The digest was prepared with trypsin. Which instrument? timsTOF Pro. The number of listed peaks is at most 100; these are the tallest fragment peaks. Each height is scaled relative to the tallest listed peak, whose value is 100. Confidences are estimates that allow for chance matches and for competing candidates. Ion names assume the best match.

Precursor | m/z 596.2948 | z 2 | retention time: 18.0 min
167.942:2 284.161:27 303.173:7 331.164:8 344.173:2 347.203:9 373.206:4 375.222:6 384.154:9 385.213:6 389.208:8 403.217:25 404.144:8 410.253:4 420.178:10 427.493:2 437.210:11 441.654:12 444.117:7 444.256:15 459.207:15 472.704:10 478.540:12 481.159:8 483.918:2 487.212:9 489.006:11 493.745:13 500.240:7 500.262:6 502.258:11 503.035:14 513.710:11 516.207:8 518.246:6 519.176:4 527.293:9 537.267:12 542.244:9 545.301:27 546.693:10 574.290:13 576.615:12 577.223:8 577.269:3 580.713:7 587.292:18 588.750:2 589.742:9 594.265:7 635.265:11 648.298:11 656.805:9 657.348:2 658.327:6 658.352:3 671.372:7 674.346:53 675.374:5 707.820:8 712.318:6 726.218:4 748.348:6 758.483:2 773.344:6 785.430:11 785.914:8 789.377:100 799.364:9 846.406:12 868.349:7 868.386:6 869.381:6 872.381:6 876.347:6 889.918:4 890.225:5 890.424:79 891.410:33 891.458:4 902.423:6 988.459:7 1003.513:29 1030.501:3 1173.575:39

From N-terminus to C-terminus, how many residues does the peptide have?
It contains 11 residues.

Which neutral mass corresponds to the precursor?
1190.575 Da, which is the difference m/z − 1.00728 multiplied by 2.

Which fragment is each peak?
[(347.203, "y3 +TAR"), (444.256, "y4 +P"), (545.301, "y5 +T"), (674.346, "y6 +E"), (789.377, "y7 +D"), (890.424, "y8 +T"), (1003.513, "y9 +I"), (502.258, "y9++"), (403.217, "b4"), (518.246, "b5 +D"), (748.348, "b7 +ET"), (527.293, "y5-H2O"), (437.210, "y8-NH3++"), (493.745, "y9-NH3++"), (537.267, "y10-NH3++"), (284.161, "b3-H2O"), (385.213, "b4-H2O"), (500.240, "b5-H2O"), (375.222, "a4"), (587.292, "parent-H2O++"), (459.207, "internal ITDE")]

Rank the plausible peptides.
TSITDETPTAR
Conf.: 0.99

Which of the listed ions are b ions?
b4, b5 and b7.

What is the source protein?
Transcriptional regulator TipR (tipR, A0A0H3C6G9), residues 5 to 15.

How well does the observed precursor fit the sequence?
The calculated m/z is 596.2962, so the error is -2.4 ppm.

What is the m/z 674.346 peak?
At m/z 674.346: y6, corresponding to the last 6 residues (ETPTAR), charge 1+.